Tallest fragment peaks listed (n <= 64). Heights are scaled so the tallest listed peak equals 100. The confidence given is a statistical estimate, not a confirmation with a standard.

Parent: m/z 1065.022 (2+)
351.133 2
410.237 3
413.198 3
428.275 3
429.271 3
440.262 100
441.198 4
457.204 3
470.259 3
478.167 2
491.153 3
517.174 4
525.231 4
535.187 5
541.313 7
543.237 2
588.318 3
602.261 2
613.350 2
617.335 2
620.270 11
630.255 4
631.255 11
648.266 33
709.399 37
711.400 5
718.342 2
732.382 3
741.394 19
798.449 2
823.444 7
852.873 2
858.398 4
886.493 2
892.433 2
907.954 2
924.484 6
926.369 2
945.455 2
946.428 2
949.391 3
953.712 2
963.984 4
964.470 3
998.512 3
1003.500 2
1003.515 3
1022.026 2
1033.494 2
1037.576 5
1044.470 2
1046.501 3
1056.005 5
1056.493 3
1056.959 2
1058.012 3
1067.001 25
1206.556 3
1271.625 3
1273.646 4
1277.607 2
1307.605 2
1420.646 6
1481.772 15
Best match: SDC[Propionamide]TGLPLSM[Oxidation]LTNPATPPAR, 0.99
Mods: propionamide on C3 and oxidation on M10 | Elemental formula: C89H149N25O31S2 | Theoretical neutral mass: 2128.0293 Da | Explained intensity: 66% | From protein: PiggyBac transposable element-derived protein 5 (PGBD5, Q8N414) | Organism: Homo sapiens | Precursor neutral mass: 2128.029 Da
Explained peaks: 440.262 -> y4 | 541.313 -> y5 | 709.399 -> y7 | 823.444 -> y8 | 924.484 -> y9 | 1037.576 -> y10 | 1271.625 -> y12 | 1481.772 -> y14 | 741.394 -> y14^2 | 963.984 -> y18^2 | 478.167 -> b4 | 535.187 -> b5 | 648.266 -> b6 | 858.398 -> b8 | 1420.646 -> b13 | 732.382 -> y14-H2O^2 | 517.174 -> b5-H2O | 630.255 -> b6-H2O | 620.270 -> a6 | 1056.005 -> precursor-H2O^2 | 1056.493 -> precursor-NH3^2

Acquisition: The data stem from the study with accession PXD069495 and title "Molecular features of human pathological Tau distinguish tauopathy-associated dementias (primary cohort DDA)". Organism: Homo sapiens. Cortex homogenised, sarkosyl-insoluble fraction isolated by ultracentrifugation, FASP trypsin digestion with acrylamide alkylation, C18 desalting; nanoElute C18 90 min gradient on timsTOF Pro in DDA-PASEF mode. Experimental condition: material: cerebral cortex; clinical group: chronic traumatic encephalopathy; extract: sarkosyl-insoluble fraction. Proteins were proteolysed with trypsin. What were the spectra measured on? timsTOF Pro.